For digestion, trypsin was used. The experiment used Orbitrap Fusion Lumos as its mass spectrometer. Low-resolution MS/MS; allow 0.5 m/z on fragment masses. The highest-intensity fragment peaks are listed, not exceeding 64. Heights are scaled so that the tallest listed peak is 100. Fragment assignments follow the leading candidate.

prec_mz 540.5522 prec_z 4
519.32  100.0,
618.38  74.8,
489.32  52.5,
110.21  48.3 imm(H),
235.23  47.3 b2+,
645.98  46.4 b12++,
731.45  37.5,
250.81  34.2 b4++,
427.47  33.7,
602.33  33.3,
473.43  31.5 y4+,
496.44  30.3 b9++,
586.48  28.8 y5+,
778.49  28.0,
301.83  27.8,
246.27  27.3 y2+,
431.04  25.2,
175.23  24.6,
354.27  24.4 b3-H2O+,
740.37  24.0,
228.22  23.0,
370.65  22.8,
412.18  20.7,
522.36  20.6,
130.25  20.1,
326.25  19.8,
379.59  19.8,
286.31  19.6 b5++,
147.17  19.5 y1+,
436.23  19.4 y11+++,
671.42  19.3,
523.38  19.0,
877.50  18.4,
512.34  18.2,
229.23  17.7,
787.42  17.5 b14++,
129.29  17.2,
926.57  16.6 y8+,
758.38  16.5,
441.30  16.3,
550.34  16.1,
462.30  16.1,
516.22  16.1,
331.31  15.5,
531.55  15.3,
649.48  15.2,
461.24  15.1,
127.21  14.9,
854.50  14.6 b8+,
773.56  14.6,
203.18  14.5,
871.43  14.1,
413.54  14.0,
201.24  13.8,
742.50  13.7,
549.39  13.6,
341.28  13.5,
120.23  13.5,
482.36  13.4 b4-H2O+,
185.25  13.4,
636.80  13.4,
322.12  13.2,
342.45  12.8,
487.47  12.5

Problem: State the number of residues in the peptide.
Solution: The peptide has 19 residues.

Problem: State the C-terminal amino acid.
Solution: K = lysine.

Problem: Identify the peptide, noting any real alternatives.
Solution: HPHQALGLHLEGPWLNLVK [99%]

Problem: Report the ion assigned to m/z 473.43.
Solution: For m/z 473.43, the assignment is y4+: the last 4 residues (NLVK), charge 1+.

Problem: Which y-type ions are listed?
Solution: y1, y2, y4, y5, y8 and y11.

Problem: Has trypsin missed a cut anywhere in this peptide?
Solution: None present.

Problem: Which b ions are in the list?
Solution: b2, b4, b5, b8, b9, b12 and b14.